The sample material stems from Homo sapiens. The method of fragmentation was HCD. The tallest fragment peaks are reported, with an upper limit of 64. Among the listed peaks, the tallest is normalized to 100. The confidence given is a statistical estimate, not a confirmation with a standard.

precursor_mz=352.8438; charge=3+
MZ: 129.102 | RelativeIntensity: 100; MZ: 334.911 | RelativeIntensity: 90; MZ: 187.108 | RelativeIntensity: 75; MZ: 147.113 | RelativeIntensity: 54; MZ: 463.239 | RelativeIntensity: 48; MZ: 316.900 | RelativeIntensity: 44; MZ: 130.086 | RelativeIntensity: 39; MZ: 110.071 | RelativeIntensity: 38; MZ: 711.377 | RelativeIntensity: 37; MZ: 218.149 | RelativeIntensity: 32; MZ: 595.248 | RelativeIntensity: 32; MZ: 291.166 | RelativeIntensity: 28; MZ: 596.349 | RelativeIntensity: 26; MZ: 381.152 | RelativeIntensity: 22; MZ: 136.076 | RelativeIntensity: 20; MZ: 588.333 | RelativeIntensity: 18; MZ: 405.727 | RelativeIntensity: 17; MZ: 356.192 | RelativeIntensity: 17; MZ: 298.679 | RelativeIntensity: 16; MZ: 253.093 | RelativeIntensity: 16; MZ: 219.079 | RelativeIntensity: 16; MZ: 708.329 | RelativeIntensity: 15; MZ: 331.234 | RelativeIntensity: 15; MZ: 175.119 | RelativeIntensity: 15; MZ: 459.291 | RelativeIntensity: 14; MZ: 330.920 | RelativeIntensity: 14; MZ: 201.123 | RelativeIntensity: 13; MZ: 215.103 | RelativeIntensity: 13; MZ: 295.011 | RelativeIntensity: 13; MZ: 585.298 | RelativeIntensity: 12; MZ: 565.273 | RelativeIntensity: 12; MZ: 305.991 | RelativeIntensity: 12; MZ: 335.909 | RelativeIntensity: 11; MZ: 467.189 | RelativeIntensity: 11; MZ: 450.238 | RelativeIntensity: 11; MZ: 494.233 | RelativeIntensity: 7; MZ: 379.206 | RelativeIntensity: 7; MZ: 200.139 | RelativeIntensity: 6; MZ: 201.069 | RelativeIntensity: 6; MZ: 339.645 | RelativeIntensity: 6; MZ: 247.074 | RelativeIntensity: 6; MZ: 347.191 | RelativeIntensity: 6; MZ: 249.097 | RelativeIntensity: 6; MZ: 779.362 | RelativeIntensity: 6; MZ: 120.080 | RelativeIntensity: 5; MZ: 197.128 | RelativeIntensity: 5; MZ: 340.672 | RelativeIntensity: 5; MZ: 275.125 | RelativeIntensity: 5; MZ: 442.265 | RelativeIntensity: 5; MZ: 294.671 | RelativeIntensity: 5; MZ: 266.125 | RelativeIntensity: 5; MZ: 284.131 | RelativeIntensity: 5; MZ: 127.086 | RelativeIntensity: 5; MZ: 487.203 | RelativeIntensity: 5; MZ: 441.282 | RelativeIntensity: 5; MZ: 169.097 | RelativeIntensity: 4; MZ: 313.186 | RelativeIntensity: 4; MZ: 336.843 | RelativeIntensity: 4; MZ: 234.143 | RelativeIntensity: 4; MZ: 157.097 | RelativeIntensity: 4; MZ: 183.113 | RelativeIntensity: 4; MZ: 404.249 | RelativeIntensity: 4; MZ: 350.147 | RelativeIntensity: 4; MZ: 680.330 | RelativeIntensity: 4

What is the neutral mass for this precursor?
Neutral mass = 3 × (m/z − 1.00728) = 1055.510 Da.

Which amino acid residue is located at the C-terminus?
It is lysine (K).

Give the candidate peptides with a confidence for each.
1. MDVDHQIAK (near certain, 99%)

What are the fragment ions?
110.071 (imm(H)), 129.102 (y1-H2O), 130.086 (y1-NH3), 147.113 (y1), 200.139 (y2-H2O), 201.123 (y2-NH3), 218.149 (y2), 219.079 (a2), 247.074 (b2), 298.679 (y5²⁺), 313.186 (int(QIA)), 331.234 (y3), 347.191 (y6-H2O²⁺), 356.192 (y6²⁺), 379.206 (int(HQI)), 381.152 (int(DHQ)), 405.727 (y7²⁺), 441.282 (y4-H2O), 442.265 (y4-NH3), 459.291 (y4), 463.239 (y8²⁺), 467.189 (int(DVDH)), 494.233 (int(DHQI)), 596.349 (y5), 711.377 (y6)

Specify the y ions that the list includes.
y1, y2, y3, y4, y5, y6, y7 and y8.

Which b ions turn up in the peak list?
b2.